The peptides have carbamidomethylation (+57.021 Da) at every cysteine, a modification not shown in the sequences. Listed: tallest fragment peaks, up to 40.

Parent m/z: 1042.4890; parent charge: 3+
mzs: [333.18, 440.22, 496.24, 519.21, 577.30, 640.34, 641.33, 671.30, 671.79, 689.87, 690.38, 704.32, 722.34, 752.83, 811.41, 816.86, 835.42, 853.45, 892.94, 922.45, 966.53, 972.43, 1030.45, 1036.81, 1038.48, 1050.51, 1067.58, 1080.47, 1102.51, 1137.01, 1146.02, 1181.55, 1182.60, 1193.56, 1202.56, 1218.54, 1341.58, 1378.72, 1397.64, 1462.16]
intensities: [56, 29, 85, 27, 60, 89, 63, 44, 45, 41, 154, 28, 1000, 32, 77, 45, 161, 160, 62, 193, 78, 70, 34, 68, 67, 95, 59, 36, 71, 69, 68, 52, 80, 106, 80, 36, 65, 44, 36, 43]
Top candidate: KGYEVLYLTDPVDQYCMQSLP[+15.9949]EFEGK
ID confidence: 0.99
Chemical formula: C140H209N31O46S2; Monoisotopic mass: 3124.4409 Da; Mass error: +1.4 ppm; Intensity explained: 93%; Precursor neutral mass: 3124.445 Da
Ions assigned: y3 (333.18), internal P[+15.9949]EFE (519.21), b5 (577.30), b11^2 (640.34), y11^2 (671.30), y11^2 M+1 (671.79), b12^2 (689.87), b6 (690.38), y6-H2O (704.32), y6 (722.34), y12^2 (752.83), b14^2 (811.41), y13^2 (816.86), y7 (835.42), b7 (853.45), b15^2 (892.94), y8 (922.45), b8 (966.53), y16^2 (972.43), parent-NH3^3 (1036.81), b17^2 (1038.48), y9 (1050.51), b9 (1067.58), y18^2 (1080.47), b18^2 (1102.51), y19^2 (1137.01), b19^2 (1146.02), y10 (1181.55), b10 (1182.60), b20-H2O^2 (1193.56), b20^2 (1202.56), y20^2 (1218.54), y11 (1341.58), b12 (1378.72), y24-NH3^2 (1462.16)

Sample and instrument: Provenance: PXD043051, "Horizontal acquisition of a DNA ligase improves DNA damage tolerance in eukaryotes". The sample under study is from Adineta vaga. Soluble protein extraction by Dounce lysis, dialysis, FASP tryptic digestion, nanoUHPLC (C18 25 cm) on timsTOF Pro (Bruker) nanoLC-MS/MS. Sample conditions: material: whole animal soluble protein extract. Protease for the digest: trypsin. MS/MS acquired on timsTOF Pro.